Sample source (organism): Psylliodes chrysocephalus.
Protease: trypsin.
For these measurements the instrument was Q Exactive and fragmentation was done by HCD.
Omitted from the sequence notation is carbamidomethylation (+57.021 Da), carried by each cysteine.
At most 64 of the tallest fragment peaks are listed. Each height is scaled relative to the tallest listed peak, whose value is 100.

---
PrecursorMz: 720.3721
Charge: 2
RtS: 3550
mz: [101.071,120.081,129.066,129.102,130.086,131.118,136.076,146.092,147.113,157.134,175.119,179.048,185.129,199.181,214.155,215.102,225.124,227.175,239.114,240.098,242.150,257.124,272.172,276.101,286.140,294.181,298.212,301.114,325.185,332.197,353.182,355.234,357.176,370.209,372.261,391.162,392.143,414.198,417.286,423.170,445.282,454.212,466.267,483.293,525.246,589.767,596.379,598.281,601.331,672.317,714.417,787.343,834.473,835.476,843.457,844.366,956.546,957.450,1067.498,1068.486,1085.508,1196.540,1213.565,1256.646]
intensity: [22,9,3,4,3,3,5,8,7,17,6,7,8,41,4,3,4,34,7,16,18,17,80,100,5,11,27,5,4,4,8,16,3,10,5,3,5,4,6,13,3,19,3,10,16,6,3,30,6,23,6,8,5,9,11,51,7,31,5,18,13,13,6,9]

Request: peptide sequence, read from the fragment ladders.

The 2+ precursor at m/z 720.3721 corresponds to a neutral mass of 1438.730 Da.

Start at 19.018 (water plus a proton) and follow the y series from the C-terminus:
y1 147.113: +128.095 = K
y2 294.181: +147.068 = F
y3 454.212: +160.031 = C(+57.02)
y4 525.246: +71.034 = A
y5 672.317: +147.071 = F
y6 787.343: +115.026 = D
y7 844.366: +57.023 = G
y8 957.450: +113.084 = L/I
y9 1085.508: +128.058 = Q
y10 1213.565: +128.057 = Q
Whole peptide (MH+) minus the last y ion: 226.17 = a gap consistent with L/I + L/I

From the N-terminus, the b series, with one proton (1.007) as its origin:
b2 227.175: +226.168 = a gap consistent with L/I + L/I
b3 355.234: +128.059 = Q
b4 483.293: +128.059 = Q
b5 596.379: +113.086 = L/I

These steps get as far as <gap 226.168>QQLGDFACFK, leaving the gaps open. Any L could be I.

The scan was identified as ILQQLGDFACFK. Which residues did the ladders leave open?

Gap 226.168 -> IL (226.168)
Peptide mass: 1438.728 Da (calculated).

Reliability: very high
Peaks accounted for:
y7	844.366
a2	199.181
b2	227.175
y8	957.450
y10-18^2+	598.281
y5	672.317
Imm-Q	101.071
y3	454.212
y9-17	1068.486
internal LQ	242.150
internal QQ	257.124
b3	355.234
y4	525.246
y10-17	1196.540
y9	1085.508
y2	294.181
b4	483.293
internal LQQ	370.209
Imm-F	120.081
y6	787.343
y1	147.113
y10	1213.565
y9-18	1067.498
internal LGD	286.140
y1-18	129.102
internal LQ-28	214.155
internal QLGD	414.198
b4-17	466.267
internal GDFA	391.162
y1-17	130.086
b5	596.379